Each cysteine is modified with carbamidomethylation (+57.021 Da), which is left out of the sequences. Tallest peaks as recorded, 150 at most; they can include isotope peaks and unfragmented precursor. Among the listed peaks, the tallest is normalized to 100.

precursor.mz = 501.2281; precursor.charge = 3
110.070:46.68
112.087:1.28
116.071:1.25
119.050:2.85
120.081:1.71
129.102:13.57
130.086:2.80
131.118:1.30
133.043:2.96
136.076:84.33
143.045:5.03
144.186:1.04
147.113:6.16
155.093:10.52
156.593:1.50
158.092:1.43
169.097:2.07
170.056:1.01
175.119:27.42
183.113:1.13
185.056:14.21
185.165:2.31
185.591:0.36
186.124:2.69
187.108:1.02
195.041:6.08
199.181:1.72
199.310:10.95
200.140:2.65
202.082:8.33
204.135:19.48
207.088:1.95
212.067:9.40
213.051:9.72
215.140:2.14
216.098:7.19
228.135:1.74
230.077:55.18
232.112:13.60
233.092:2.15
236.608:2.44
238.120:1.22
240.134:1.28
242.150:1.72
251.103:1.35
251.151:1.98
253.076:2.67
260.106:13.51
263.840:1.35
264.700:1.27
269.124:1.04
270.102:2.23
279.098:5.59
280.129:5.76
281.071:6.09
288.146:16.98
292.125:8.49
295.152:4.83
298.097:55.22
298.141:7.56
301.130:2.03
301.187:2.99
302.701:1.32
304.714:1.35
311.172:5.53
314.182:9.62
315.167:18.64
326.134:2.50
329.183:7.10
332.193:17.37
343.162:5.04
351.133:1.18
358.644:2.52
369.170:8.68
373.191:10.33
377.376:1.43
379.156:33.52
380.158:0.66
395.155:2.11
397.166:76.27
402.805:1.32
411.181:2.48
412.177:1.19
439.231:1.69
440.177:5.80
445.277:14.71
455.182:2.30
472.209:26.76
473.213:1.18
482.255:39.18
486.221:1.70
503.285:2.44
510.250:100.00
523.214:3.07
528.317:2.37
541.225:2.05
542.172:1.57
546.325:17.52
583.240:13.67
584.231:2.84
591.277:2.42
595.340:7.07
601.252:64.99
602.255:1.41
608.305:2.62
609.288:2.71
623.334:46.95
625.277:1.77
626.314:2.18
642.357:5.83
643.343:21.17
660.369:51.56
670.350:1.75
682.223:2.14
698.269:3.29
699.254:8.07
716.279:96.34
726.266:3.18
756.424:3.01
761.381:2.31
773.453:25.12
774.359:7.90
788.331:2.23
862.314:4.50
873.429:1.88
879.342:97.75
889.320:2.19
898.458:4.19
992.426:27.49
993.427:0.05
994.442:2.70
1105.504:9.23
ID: HCVIIYDECHR, probability 99%
Mods: only the fixed ones
Calculated mass: 1500.6602 Da
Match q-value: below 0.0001
Stretches of unproven order: H1-C2
Assignments:
175.119 → y1
156.593 → y2++
472.209 → y3
236.608 → y3++
601.252 → y4
301.130 → y4++
716.279 → y5
358.644 → y5++
879.342 → y6
440.177 → y6++
992.426 → y7
1105.504 → y8
298.097 → b2
397.166 → b3
510.250 → b4
623.334 → b5
158.092 → y1-NH3
295.152 → y2-NH3
455.182 → y3-NH3
583.240 → y4-H2O
584.231 → y4-NH3
292.125 → y4-H2O++
698.269 → y5-H2O
699.254 → y5-NH3
862.314 → y6-NH3
379.156 → b3-H2O
270.102 → a2
369.170 → a3
482.255 → a4
595.340 → a5
232.112 → internal-CV-CO
251.103 → internal-YD-CO
260.106 → internal-CV
279.098 → internal-YD
373.191 → internal-CVI
110.070 → immonium H
112.087 → immonium R-NH3
133.043 → immonium C(cam)
136.076 → immonium Y
380.158 → b3-H2O isotope
473.213 → y3 isotope
602.255 → y4 isotope
993.427 → y7 isotope
Further peaks fit a co-eluting peptide: DNINTLQGK, charge 2, m/z 501.77; its peaks: y1 147.113, y2 204.135, b2 230.077, y3 332.193, b3 343.162, y4 445.277, y5 546.325, y6 660.369, y7 773.453

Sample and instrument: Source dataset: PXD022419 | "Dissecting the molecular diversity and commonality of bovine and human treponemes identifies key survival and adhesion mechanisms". Recorded for this sample: organism: Treponema phagedenis; material: cell pellet. Proteolysis was carried out with trypsin. Source instrument: Q Exactive.